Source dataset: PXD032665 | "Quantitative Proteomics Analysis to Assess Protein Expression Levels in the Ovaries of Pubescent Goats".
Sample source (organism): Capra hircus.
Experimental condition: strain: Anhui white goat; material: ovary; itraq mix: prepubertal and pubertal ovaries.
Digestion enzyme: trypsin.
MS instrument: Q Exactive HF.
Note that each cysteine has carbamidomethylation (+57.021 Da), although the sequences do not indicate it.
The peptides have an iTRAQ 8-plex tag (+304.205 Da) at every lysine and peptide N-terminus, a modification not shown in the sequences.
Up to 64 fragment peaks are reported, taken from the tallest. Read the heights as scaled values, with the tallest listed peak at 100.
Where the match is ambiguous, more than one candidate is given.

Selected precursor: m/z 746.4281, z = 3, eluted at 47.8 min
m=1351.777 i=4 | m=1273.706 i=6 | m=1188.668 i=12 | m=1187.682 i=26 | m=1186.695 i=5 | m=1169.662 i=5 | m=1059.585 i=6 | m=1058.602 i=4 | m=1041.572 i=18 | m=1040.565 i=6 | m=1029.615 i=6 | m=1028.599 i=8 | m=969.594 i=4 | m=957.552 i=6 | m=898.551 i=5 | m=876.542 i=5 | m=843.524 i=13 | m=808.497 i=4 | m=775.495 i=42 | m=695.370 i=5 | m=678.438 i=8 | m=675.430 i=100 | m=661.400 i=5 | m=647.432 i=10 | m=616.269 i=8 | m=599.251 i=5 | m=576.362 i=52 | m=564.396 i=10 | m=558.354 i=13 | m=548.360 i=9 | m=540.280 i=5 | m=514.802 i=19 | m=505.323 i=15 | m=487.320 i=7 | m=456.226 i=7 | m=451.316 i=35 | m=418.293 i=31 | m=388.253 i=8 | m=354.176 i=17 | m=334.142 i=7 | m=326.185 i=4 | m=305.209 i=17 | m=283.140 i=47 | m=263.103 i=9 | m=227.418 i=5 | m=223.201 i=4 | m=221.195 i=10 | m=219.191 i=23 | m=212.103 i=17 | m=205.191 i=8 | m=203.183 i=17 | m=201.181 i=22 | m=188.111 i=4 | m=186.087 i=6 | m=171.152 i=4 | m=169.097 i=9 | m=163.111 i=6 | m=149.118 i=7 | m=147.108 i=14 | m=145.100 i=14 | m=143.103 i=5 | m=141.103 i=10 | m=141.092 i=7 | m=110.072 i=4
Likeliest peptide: ISAVPANAFDATPNLK
Certainty: confident
PTMs: only the fixed ones
Chemical formula: C87[13C]14H165N25[15N]2O29
Precursor error: -2.3 ppm
Bonds covered: 12 of 15
Observed mass: 2236.262 Da
What each peak is: 141.103: int(PA-CO); 169.097: int(PA); 186.087: int(AN); 212.103: int(PN); 263.103: int(FD); 283.140: int(PAN); 305.209: whole tag; 354.176: int(PANA); 388.253: y4²⁺; 418.293: b1; 451.316: y1; 487.320: b2-H2O; 505.323: b2; 548.360: a3; 558.354: b3-H2O; 564.396: y2; 576.362: b3; 616.269: int(PANAFD); 647.432: a4; 675.430: b4; 678.438: y3; 775.495: y4; 843.524: b6; 876.542: y5; 957.552: b7; 1028.599: b8